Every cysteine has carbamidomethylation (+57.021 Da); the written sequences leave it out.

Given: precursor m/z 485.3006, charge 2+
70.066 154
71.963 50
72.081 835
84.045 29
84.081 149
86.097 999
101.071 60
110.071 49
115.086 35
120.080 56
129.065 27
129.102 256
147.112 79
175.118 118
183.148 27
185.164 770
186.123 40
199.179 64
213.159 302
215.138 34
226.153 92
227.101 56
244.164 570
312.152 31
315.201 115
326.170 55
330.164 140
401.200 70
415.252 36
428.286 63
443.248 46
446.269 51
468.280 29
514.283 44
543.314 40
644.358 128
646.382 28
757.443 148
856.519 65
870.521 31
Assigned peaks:
147.112,y1 +K
244.164,y2 +P
315.201,y3 +A
428.286,y4 +L
543.314,y5 +D
644.358,y6 +T
757.443,y7 +L
870.521,y8 +L
213.159,b2 +VL
129.102,y1-H2O
226.153,y2-H2O
185.164,a2
215.138,internal LT
312.152,internal LTD-H2O
330.164,internal LTD
401.200,internal TDLA
443.248,internal LLTD
70.066,immonium P
72.081,immonium V
84.081,immonium K-NH3
86.097,immonium L/I
Proposed sequence: VLLTDLAPK
Reliability: confident, 99%
PTMs: none
Calculated mass: 968.5906 Da
Mass error: -4.1 ppm
Matched intensity: 85%
Bonds covered: 8 of 8
Source protein: DUF4340 domain-containing protein (NITMOv2_1172, A0A0K2G9H5)
Protein positions: 154-162
Stretches of unproven order: none

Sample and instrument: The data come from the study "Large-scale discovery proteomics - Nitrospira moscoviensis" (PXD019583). Taxonomy: Nitrospira moscoviensis. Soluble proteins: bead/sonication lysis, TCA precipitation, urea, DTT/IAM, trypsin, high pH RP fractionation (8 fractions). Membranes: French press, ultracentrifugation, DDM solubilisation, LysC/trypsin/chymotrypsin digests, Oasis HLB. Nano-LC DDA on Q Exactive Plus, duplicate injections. Experimental condition: run type: fraction series; strain: M-1; genome: NZ_CP011801.1; material: cells; medium: NOB mineral salts medium with nitrite; setting: membrane bioreactor, steady state; extract: soluble protein fraction, high pH reversed-phase fractionated; fraction: high pH fraction 6. Digestion of the proteins employed trypsin.